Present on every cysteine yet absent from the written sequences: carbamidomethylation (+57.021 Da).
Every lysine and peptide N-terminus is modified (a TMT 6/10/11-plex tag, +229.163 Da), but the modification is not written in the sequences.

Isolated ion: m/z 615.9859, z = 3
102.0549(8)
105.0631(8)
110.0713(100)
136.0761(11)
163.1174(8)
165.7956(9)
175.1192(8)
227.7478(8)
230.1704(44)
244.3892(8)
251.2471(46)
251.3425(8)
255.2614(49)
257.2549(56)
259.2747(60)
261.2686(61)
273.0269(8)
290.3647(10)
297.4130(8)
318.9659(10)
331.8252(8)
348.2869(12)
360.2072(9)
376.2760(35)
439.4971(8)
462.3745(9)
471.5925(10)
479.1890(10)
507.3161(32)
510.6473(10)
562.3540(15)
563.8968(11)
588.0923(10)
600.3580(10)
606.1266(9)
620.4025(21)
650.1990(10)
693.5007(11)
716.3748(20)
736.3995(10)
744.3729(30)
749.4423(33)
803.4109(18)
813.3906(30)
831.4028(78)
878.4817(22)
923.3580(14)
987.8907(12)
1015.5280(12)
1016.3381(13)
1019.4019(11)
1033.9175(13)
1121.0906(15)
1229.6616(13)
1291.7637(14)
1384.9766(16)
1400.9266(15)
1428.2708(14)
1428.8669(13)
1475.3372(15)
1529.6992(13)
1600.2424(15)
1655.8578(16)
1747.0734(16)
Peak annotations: 110.07 = immonium H; 831.40 = b6; 230.17 = whole tag; 376.28 = y1; 749.44 = y4; 507.32 = y2; 813.39 = b6-H2O; 744.37 = b5; 878.48 = y5; 620.40 = y3; 716.37 = a5; 803.41 = a6; 102.05 = immonium E
Rank 1: NVGDESHEEIMK
Confidence: 0.99
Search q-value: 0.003; Protein: SLIT-ROBO Rho GTPase activating protein (MGAL_10B058231, A0A8B6C944); Position in protein: 150-161; Organism: Mytilus galloprovincialis; Order not fixed by the main ion series: N1-E5

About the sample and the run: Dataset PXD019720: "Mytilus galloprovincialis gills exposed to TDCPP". The sample was obtained from Mytilus galloprovincialis. Recorded for this sample: run type: fraction series; material: gills; mixed conditions: control, solvent control (acetone) and TDCPP 10 µg/L at 7 and 28 days; extract: high pH reversed-phase peptide fraction; fraction: fraction 1. For digestion, trypsin was used. Source instrument: LTQ Orbitrap Elite.